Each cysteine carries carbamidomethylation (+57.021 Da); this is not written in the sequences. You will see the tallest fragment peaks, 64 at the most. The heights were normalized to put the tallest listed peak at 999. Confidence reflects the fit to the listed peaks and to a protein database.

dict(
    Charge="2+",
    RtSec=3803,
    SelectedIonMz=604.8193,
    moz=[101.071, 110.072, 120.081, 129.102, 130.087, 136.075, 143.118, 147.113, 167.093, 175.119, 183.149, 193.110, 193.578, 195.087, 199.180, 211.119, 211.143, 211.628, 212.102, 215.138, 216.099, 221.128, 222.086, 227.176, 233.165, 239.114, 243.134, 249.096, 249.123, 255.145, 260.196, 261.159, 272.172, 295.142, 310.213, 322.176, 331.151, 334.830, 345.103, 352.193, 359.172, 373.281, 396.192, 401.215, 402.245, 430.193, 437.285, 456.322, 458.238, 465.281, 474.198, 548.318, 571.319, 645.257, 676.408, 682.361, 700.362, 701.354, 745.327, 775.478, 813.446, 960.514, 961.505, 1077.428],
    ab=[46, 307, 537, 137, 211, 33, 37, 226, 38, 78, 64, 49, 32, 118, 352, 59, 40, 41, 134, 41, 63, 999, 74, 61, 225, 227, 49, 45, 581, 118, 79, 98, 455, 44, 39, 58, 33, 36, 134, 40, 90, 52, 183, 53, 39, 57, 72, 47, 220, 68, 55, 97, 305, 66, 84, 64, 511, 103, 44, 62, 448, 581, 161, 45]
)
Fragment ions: 120.08 -> immonium F, 175.12 -> y1, 215.14 -> int IE-CO, 221.13 -> a2, 233.17 -> int FI-CO, 243.13 -> int IE, 249.12 -> b2, 255.15 -> y2-NH3, 261.16 -> int FI, 272.17 -> y2, 295.14 -> int FF, 396.19 -> b3, 401.22 -> y3, 458.24 -> y4, 571.32 -> y5, 700.36 -> y6, 813.45 -> y7, 960.51 -> y8
Best candidate: TFFIEIGEPR (99%)
Calculated mass: 1207.6237 Da
Share of listed intensity explained: 58%
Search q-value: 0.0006
Neutral mass: 1207.624 Da

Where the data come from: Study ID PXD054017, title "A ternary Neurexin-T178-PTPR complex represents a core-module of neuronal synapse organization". The study covers Mus musculus and Rattus norvegicus. Experimental condition: genotype: T178B knockdown (shRNA); treatment: affinity purification with anti-PTPRS; method: Q Exactive HF-X, HCD top25. The protein sample was treated with trypsin for digestion.